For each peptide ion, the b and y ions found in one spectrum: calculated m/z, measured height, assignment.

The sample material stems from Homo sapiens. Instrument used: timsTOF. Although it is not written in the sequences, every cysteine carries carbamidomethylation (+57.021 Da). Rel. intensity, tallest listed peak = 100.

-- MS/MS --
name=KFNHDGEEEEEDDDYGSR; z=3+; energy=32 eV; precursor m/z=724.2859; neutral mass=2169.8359
#peak_mz	norm. int.	Annotation
319.172	26	y3
350.164	41	b6^2
414.685	41	b7^2
479.207	48	b8^2
482.236	18	y4
527.273	34	b4
543.728	40	b9^2
597.263	21	y5
608.249	100	b10^2
672.247	42	y11^2
672.771	32	b11^2
712.290	33	y6
730.284	25	b12^2
787.797	21	b13^2
827.317	18	y7
828.363	14	b7
845.311	39	b14^2
956.359	20	y8
957.406	4	b8
1085.402	17	y9
1086.449	25	b9
1215.491	15	b10

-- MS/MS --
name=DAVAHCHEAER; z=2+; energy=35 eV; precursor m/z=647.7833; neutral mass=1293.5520
#peak_mz	norm. int.	Annotation
494.236	42	b5
641.300	92	y5
654.266	79	b6
801.331	100	y6
938.390	61	y7
991.405	58	b9
1009.427	43	y8
1120.448	27	b10

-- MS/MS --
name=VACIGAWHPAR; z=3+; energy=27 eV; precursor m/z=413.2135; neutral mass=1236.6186
#peak_mz	norm. int.	Annotation
331.143	14	b3
333.677	29	y5^2
343.209	70	y3
369.196	27	y6^2
397.706	43	y7^2
454.248	30	y8^2
480.268	49	y4
534.264	26	y9^2
569.782	15	y10^2
572.286	8	b6
666.347	72	y5
737.384	28	y6
794.406	100	y7
907.490	54	y8
1067.520	24	y9

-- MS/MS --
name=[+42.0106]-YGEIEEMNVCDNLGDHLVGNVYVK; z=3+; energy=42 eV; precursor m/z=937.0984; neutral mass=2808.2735
#peak_mz	norm. int.	Annotation
409.245	100	y3
514.798	86	y9^2
572.311	91	y10^2
657.364	87	y12^2
679.377	74	y6
714.386	66	y13^2
763.314	71	b6
771.899	46	y14^2
778.446	56	y7
851.914	86	y15^2
891.530	63	y8
894.355	59	b7
901.449	86	y16^2
958.470	99	y17^2
1008.398	57	b8
1107.466	34	b9
1332.091	97	b23^2
1427.764	10	y13

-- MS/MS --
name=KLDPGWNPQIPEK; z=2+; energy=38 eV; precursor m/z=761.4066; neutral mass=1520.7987
#peak_mz	norm. int.	Annotation
276.155	53	y2
357.213	62	b3
373.208	66	y3
454.266	62	b4
486.292	58	y4
697.367	35	b6
711.404	78	y6
811.410	100	b7
825.446	41	y7
1036.521	34	b9
1149.605	35	b10
1165.600	36	y10
1280.627	36	y11
1393.711	26	y12